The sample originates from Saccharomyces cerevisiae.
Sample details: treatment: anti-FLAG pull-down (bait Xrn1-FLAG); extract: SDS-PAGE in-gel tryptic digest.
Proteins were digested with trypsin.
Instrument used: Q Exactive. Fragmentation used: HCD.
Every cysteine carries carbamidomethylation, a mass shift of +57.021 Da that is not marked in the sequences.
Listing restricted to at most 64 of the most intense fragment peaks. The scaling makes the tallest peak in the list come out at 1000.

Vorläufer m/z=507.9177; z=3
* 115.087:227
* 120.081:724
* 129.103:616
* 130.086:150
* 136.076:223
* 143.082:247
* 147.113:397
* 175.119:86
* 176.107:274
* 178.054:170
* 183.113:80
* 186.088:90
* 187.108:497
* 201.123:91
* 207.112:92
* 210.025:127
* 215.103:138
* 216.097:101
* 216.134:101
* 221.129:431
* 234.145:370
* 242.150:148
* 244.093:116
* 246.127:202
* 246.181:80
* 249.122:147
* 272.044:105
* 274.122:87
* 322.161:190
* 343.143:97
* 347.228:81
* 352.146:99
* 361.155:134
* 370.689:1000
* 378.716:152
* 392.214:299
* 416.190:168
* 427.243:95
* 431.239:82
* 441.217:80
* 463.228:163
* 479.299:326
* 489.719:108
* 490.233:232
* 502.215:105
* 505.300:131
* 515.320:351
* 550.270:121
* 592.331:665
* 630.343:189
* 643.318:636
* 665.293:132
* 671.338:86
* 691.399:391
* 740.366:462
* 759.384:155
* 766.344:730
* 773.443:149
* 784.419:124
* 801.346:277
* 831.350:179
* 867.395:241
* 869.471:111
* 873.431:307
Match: DKEENSQVSLGTSK
How sure: very high, 99%
Runners-up: n/a
Calculated mass: 1520.7318 Da
Matched intensity: 24%
Bond coverage: 8 of 13
Protein's organism: Saccharomyces cerevisiae
Precursor neutral mass: 1520.731 Da
Residues whose order the peaks leave open: D1-E4, N5-S6, G11-T12
Peak annotations:
* 115.087:227 = n/a
* 120.081:724 = n/a
* 129.103:616 = y1-H2O
* 130.086:150 = y1-NH3
* 136.076:223 = n/a
* 143.082:247 = n/a
* 147.113:397 = y1
* 175.119:86 = n/a
* 176.107:274 = n/a
* 178.054:170 = n/a
* 183.113:80 = n/a
* 186.088:90 = n/a
* 187.108:497 = n/a
* 201.123:91 = n/a
* 207.112:92 = n/a
* 210.025:127 = n/a
* 215.103:138 = n/a
* 216.097:101 = n/a
* 216.134:101 = a2
* 221.129:431 = n/a
* 234.145:370 = y2
* 242.150:148 = n/a
* 244.093:116 = n/a
* 246.127:202 = n/a
* 246.181:80 = n/a
* 249.122:147 = n/a
* 272.044:105 = n/a
* 274.122:87 = n/a
* 322.161:190 = n/a
* 343.143:97 = b6-H2O^2+
* 347.228:81 = n/a
* 352.146:99 = b6^2+
* 361.155:134 = n/a
* 370.689:1000 = n/a
* 378.716:152 = n/a
* 392.214:299 = y4
* 416.190:168 = n/a
* 427.243:95 = n/a
* 431.239:82 = n/a
* 441.217:80 = n/a
* 463.228:163 = n/a
* 479.299:326 = n/a
* 489.719:108 = n/a
* 490.233:232 = n/a
* 502.215:105 = b4
* 505.300:131 = y5
* 515.320:351 = n/a
* 550.270:121 = n/a
* 592.331:665 = y6
* 630.343:189 = n/a
* 643.318:636 = n/a
* 665.293:132 = n/a
* 671.338:86 = n/a
* 691.399:391 = y7
* 740.366:462 = n/a
* 759.384:155 = n/a
* 766.344:730 = n/a
* 773.443:149 = n/a
* 784.419:124 = n/a
* 801.346:277 = n/a
* 831.350:179 = b7
* 867.395:241 = n/a
* 869.471:111 = n/a
* 873.431:307 = n/a
Likely also present: AANEDPASIK, 2+, precursor 508.26. Ions: 143.082 is b2, 347.228 is y3, 515.320 is y5, 630.343 is y6, 759.384 is y7, 873.431 is y8